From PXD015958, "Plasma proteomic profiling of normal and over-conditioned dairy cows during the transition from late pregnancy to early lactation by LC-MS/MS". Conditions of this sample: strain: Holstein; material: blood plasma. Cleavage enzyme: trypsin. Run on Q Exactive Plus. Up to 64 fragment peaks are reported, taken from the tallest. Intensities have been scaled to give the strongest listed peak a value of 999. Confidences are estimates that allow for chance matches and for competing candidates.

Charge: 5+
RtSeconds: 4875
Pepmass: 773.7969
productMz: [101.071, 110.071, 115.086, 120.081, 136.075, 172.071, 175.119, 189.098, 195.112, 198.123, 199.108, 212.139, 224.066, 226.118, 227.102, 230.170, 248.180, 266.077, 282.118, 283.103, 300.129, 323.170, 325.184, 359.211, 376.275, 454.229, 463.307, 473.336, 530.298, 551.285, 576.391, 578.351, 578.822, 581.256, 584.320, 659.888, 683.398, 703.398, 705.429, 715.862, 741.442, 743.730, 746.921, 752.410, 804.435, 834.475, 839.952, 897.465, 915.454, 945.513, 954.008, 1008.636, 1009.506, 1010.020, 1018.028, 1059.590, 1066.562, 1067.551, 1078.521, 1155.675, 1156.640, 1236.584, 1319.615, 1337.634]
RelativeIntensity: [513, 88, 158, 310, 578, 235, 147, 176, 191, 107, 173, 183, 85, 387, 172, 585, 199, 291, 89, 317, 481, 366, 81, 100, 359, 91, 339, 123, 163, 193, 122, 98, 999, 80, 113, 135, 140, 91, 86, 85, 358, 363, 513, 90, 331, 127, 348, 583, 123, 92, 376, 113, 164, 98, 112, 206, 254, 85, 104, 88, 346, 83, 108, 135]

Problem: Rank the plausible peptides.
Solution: NGQPESEDK[+229.1629]YGTTPPQLDADSSYFLYSK[+229.1629]LR (confidence 90%)

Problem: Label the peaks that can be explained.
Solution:
230.170  tag ion
897.465  y13++
136.075  imm Y
101.071  imm Q
746.921  y10++
300.129  b3+
954.008  y14++
323.170  int. PPQ
743.730  y17+++
839.952  y12++
804.435  y11++
283.103  b3-NH3+
120.081  imm F
1066.562  y16++
172.071  b2+
551.285  int. PPQLD
175.119  y1+
659.888  y8++
915.454  int. PESEDK[+229.1629]
1008.636  y6+
1018.028  y15++
578.351  y7++
454.229  int. PQLD
703.398  y9++
282.118  b3-H2O+